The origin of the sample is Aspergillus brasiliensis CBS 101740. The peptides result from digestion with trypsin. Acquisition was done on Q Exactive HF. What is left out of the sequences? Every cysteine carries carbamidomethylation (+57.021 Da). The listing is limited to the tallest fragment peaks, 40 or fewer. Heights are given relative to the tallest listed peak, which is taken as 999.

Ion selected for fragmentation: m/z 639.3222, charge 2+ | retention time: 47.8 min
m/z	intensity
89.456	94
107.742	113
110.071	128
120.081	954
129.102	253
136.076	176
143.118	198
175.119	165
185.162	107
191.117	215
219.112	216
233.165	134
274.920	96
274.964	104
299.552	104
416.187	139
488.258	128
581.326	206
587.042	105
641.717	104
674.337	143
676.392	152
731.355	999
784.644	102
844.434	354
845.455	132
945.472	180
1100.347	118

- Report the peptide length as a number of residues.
  Length: 12 residues.

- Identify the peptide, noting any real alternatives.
  FANTLGWANAGR
Confidence in the match: 99%

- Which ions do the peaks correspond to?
  731.355 is y7, 120.081 is immonium F, 844.434 is y8, 219.112 is b2, 191.117 is a2, 945.472 is y9, 175.119 is y1, 674.337 is y6, 416.187 is b4-H2O, 488.258 is y5

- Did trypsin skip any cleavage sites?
  The peptide contains none.

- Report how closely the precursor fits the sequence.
  The theoretical value, m/z 639.3229, yields a relative error of -1.1 ppm.